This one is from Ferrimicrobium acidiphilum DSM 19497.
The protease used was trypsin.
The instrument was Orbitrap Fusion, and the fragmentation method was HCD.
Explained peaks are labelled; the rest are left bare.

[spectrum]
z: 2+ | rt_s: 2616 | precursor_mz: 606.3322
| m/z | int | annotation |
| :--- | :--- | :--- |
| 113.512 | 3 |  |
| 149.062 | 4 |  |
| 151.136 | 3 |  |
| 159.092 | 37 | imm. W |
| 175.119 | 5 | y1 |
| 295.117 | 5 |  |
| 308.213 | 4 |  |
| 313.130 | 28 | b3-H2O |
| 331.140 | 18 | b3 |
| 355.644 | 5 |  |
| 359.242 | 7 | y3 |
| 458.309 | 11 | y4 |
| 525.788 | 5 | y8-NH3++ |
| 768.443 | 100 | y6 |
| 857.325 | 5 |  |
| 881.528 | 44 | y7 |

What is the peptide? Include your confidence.
GSWLYFVALR [very strong, 99%]

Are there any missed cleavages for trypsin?
No.

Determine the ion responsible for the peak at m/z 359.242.
Ion: y3. m/z: 359.242. Corresponds to the last 3 residues (ALR), charge 1+.

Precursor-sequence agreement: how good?
Referenced to the computed m/z of 606.3322, the error is 0.0 ppm.